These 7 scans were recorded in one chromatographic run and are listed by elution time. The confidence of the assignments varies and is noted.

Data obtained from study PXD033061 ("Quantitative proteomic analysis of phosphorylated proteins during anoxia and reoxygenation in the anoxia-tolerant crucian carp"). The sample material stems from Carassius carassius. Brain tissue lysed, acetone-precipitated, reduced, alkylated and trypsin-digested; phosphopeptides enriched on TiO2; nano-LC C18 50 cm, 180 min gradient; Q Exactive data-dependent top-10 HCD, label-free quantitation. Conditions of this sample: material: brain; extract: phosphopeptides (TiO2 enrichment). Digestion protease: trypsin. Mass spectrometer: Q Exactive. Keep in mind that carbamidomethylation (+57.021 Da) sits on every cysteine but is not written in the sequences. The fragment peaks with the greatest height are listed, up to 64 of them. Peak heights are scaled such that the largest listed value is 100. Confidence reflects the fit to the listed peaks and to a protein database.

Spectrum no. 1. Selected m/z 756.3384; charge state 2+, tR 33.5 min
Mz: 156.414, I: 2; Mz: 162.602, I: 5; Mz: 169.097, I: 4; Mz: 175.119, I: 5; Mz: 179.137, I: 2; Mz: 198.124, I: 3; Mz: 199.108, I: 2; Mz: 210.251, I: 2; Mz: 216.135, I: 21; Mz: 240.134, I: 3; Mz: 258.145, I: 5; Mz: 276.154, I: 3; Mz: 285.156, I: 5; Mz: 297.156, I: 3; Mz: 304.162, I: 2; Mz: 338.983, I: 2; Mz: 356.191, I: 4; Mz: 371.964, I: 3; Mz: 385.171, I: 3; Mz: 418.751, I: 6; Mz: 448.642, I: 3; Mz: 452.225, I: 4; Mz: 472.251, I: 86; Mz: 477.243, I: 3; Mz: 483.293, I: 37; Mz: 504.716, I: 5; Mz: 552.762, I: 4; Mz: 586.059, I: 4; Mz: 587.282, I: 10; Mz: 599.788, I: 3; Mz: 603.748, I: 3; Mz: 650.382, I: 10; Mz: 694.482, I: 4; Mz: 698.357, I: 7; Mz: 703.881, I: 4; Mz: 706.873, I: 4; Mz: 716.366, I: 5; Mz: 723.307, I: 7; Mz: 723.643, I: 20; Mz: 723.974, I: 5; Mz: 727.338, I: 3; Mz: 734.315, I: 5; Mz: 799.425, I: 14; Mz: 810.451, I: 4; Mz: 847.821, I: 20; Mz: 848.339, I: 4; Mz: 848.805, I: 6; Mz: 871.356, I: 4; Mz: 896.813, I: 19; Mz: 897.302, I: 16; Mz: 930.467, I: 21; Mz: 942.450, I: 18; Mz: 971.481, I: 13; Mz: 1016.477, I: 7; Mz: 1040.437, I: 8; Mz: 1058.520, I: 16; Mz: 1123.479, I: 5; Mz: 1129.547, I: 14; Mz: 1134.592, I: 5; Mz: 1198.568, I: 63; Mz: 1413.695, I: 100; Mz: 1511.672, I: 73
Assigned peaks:
* 175.119 = y1
* 198.124 = b2-H2O
* 199.108 = b2-NH3
* 216.135 = b2
* 285.156 = b3-H3PO4
* 304.162 = y2
* 356.191 = b4-H3PO4
* 472.251 = y4
* 477.243 = y9-H2O++
* 587.282 = y5
* 599.788 = y12-H3PO4++
* 799.425 = y7
* 942.450 = b10-H3PO4
* 971.481 = y9
* 1040.437 = b10
* 1058.520 = y10
* 1129.547 = y11
* 1198.568 = y12-H3PO4
* 1511.672 = prec
Best hit: SKS[Phospho]ASGDVLDPAER
Assignment confidence: confident, 99%
Next best: none in contention
Elemental formula: C58H99N18O27P; Monoisotopic mass: 1510.6665 Da; Precursor error: -2.8 ppm; Protein: Plectin (pleca, A0A6P6RJX3); Residues the ladder does not order: S1-K2, G6-D7, V8-L9, P11-A12

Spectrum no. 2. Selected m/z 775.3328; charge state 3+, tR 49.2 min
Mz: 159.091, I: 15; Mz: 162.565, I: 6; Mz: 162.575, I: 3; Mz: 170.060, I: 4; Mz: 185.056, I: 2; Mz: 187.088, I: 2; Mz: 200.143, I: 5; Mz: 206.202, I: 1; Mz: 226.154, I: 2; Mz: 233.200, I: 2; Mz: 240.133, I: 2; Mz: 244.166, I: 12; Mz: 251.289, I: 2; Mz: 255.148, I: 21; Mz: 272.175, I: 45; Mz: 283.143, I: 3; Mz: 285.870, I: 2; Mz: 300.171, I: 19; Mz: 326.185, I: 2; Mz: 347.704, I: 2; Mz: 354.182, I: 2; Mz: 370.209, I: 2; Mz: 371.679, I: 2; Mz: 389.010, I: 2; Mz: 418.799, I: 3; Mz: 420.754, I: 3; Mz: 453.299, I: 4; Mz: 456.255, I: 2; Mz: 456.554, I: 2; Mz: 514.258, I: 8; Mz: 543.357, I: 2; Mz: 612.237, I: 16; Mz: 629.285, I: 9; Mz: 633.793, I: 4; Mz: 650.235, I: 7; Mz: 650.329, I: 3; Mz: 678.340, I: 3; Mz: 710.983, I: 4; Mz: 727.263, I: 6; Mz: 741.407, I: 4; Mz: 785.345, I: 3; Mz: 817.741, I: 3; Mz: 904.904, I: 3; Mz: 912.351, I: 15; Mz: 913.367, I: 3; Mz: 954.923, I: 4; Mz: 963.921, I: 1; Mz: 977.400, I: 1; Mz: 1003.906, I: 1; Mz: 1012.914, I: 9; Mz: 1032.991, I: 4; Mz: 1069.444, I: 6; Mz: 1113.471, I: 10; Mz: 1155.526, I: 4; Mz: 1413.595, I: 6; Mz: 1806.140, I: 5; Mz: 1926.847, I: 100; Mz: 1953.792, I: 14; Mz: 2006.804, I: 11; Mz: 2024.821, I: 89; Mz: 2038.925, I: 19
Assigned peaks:
* 159.091 = W immonium
* 226.154 = y2-H2O
* 244.166 = y2
* 272.175 = a2
* 300.171 = b2
* 370.209 = y4-H3PO4
* 514.258 = y6-H3PO4
* 612.237 = y6
* 629.285 = y7-H3PO4
* 633.793 = b12-NH3++
* 727.263 = y7
* 912.351 = y9
* 913.367 = y17++
* 963.921 = y20-H3PO4++
* 977.400 = y19++
* 1003.906 = y20-H2O++
* 1012.914 = y20++
* 1069.444 = y21++
* 1926.847 = y20-H3PO4
* 1953.792 = y19
* 2006.804 = y20-H2O
* 2024.821 = y20
Best hit: WLAAGRPDESAEEGQDGSGS[Phospho]PK
Assignment confidence: likely, 80%
Next best: WLAAGRPDESAEEGQDGS[Phospho]GSPK, unlikely, 10%

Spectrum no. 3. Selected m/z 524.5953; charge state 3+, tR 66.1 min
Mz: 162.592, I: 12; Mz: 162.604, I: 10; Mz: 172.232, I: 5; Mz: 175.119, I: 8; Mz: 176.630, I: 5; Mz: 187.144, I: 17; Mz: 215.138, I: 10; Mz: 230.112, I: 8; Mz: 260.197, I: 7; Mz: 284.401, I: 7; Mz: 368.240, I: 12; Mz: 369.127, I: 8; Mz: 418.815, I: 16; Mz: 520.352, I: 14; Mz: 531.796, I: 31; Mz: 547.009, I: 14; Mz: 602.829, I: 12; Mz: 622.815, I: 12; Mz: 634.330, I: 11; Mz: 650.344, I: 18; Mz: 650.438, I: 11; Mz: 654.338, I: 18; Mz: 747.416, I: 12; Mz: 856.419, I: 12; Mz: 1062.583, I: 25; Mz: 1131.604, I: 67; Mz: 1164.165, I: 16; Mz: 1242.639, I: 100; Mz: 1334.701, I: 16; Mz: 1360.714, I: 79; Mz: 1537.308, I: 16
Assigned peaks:
* 187.144 = y3++
* 215.138 = b2
* 230.112 = internal-TQ
* 260.197 = y2
* 368.240 = y6++
* 520.352 = y4
* 531.796 = y9++
* 1062.583 = y9
* 1131.604 = y10-H3PO4
* 1360.714 = y12-H3PO4
Best hit: ITQS[Phospho]PDDSKFLLK
Assignment confidence: probable, 95%
Next best: none in contention
Elemental formula: C67H111N16O25P; Monoisotopic mass: 1570.7644 Da; Precursor error: -0.2 ppm; Protein: LOW QUALITY PROTEIN: phosphatidylinositide phosphatase SAC2-like (LOC113112693, A0A6P6QM93); Residues the ladder does not order: I1-T2, Q3-S4, P5-D7, S8-K9, L12-K13

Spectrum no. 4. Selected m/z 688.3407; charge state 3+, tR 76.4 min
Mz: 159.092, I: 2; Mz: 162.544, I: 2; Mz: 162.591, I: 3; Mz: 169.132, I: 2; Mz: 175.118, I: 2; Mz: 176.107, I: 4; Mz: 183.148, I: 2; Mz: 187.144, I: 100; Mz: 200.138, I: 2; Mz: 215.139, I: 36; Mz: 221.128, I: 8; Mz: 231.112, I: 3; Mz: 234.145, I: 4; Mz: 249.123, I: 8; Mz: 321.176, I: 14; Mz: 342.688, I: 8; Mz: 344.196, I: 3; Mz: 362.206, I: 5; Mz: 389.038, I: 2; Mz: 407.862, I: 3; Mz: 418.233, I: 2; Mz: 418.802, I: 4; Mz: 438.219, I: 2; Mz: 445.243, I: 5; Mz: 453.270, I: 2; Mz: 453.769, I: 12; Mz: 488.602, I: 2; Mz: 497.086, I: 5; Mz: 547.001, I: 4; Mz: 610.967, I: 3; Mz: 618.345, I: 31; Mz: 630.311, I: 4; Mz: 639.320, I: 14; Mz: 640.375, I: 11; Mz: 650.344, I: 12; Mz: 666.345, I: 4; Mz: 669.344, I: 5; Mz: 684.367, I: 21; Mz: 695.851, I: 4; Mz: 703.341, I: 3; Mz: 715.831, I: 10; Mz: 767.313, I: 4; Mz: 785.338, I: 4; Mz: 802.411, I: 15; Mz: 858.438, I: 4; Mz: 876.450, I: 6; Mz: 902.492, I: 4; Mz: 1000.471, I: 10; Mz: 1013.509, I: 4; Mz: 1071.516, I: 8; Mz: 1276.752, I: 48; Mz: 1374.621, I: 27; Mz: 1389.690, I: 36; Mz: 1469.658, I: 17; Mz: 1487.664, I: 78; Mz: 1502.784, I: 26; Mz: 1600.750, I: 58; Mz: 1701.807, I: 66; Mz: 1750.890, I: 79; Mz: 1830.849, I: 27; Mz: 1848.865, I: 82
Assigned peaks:
* 187.144 = a2
* 215.139 = b2
* 221.128 = internal-FT-CO
* 231.112 = internal-FT-H2O
* 234.145 = y2
* 249.123 = internal-FT
* 321.176 = y3
* 344.196 = b3-H2O
* 362.206 = b3
* 445.243 = b4-H2O
* 618.345 = y6
* 715.831 = y14++
* 785.338 = y7
* 802.411 = y17-H3PO4++
* 902.492 = y9-H3PO4
* 1000.471 = y9
* 1071.516 = y10
* 1389.690 = y15-H3PO4
* 1469.658 = y15-H2O
* 1487.664 = y15
* 1502.784 = y16-H3PO4
* 1600.750 = y16
* 1701.807 = y17
* 1750.890 = y18-H3PO4
* 1830.849 = y18-H2O
* 1848.865 = y18
Best hit: TLFTLGSGSQASKS[Phospho]PSLSSK
Assignment confidence: probable, 95%
Next best: none in contention
Elemental formula: C85H144N23O34P; Monoisotopic mass: 2061.9984 Da; Precursor error: +0.9 ppm; Residues the ladder does not order: T1-L2, S7-Q10, S12-K13, P15-L17, S19-K20

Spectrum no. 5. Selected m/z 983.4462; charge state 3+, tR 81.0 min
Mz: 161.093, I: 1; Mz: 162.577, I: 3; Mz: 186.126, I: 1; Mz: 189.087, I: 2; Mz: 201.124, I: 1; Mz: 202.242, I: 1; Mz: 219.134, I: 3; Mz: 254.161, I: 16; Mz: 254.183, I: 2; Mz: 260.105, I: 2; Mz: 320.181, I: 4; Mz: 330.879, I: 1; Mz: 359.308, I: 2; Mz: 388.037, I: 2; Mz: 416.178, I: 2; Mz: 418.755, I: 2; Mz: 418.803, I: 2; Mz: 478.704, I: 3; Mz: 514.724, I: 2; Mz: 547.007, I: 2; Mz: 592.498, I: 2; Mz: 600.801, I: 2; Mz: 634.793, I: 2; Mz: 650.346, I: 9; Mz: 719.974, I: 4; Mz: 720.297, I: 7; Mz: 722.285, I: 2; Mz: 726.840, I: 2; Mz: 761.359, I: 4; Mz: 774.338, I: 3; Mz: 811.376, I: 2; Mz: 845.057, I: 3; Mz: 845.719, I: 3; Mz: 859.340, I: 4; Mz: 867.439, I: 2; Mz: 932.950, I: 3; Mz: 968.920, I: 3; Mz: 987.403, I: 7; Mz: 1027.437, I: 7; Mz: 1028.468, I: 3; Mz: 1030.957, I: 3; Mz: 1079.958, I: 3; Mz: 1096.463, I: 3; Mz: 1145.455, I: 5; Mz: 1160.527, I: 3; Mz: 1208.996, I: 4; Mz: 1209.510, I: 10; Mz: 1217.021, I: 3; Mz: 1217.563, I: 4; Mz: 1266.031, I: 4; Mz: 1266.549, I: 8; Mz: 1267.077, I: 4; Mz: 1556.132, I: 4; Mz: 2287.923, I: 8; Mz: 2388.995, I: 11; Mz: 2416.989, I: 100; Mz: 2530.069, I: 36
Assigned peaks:
* 161.093 = internal-TS-CO
* 189.087 = internal-TS
* 201.124 = y2-H2O
* 219.134 = y2
* 254.161 = b2
* 260.105 = internal-QM
* 320.181 = y3
* 478.704 = b8++
* 722.285 = b6
* 761.359 = b7-H3PO4
* 859.340 = b7
* 1027.437 = b9
* 1208.996 = b22++
* 2388.995 = a22
* 2416.989 = b22
* 2530.069 = b23
Best hit: RPS[Phospho]TEAHPAPEPPHSEGDGQMQLVTSL
Assignment confidence: possible, 60%
Next best: RPST[Phospho]EAHPAPEPPHSEGDGQMQLVTSL, unlikely, 30%
Protein: Adhesion G protein-coupled receptor L1 isoform X1 (adgrl1a, A0A6P6KFL4)

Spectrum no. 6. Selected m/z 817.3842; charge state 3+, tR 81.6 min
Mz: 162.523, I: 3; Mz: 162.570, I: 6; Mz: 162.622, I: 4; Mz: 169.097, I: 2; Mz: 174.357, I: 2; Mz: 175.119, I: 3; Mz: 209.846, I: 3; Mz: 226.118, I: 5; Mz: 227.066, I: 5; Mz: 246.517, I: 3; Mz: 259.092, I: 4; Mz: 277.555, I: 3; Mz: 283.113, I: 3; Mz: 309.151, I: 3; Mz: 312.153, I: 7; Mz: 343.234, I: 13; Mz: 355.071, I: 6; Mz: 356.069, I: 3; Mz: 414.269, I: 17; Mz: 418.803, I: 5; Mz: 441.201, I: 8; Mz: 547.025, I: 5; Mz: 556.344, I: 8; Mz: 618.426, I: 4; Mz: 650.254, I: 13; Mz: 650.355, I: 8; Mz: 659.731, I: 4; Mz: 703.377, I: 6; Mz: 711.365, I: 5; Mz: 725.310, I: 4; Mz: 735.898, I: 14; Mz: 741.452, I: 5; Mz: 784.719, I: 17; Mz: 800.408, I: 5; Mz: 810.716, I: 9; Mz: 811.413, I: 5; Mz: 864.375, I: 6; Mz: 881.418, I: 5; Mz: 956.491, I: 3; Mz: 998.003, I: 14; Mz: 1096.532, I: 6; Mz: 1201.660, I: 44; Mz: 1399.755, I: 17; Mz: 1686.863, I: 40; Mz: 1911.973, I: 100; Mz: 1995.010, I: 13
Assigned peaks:
* 169.097 = internal-AP
* 175.119 = y1
* 226.118 = internal-PQ
* 227.066 = b2-H2O
* 343.234 = internal-KIT
* 441.201 = b4-H3PO4
* 735.898 = y14++
* 784.719 = prec-H3PO4+++
* 956.491 = y18++
* 998.003 = y19-H3PO4++
* 1201.660 = y11
* 1399.755 = y13
* 1686.863 = y16
* 1911.973 = y18
* 1995.010 = y19-H3PO4
Best hit: [Acetyl]-SDLT[Phospho]PQSEAPTPTTDKITQAAR
Assignment confidence: probable, 85%
Next best: none in contention
Elemental formula: C99H165N28O42P; Monoisotopic mass: 2449.1374 Da; Precursor error: -2.7 ppm; Protein: Protein RUFY3-like isoform X4 (LOC113078555, A0A6P6NBR4); Residues the ladder does not order: S1-T4, P5-Q6, S7-E8, P10-T11, P12-A21

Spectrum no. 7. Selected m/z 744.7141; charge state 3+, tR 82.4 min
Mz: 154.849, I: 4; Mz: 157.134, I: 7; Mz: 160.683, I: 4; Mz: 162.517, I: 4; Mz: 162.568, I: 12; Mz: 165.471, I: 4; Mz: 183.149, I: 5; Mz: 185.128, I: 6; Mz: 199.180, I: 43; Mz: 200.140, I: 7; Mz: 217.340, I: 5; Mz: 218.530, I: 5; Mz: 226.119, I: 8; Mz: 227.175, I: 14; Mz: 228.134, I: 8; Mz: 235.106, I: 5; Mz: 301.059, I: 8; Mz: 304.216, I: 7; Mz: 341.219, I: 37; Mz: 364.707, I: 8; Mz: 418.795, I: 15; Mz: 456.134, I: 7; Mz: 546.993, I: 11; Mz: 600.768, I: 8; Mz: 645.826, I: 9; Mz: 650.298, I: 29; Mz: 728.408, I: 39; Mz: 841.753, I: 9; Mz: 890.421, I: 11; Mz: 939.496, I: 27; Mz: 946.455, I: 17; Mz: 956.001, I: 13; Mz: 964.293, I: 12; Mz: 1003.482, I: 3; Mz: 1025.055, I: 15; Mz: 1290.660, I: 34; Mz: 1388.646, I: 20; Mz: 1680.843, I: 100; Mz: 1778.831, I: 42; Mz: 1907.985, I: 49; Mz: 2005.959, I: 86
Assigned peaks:
* 199.180 = a2
* 200.140 = internal-IN-CO
* 226.119 = internal-PQ
* 227.175 = b2
* 228.134 = internal-IN
* 341.219 = b3
* 364.707 = y7++
* 645.826 = y14-H3PO4++
* 728.408 = y7
* 939.496 = y9
* 946.455 = y19++
* 1003.482 = y20++
* 1290.660 = y14-H3PO4
* 1388.646 = y14
* 1680.843 = y18-H3PO4
* 1778.831 = y18
* 1907.985 = y20-H3PO4
* 2005.959 = y20
Best hit: IINLGPVHPGAGS[Phospho]PNPQLSGAR
Assignment confidence: probable, 90%
Next best: none in contention
Elemental formula: C94H155N30O31P; Monoisotopic mass: 2231.1212 Da; Precursor error: -0.3 ppm; Protein: Phosphatidylinositol-4,5-bisphosphate 4-phosphatase (LOC113109880, A0A6P6Q7H9); Residues the ladder does not order: G5-H8, P9-S13, P14-N15, P16-R22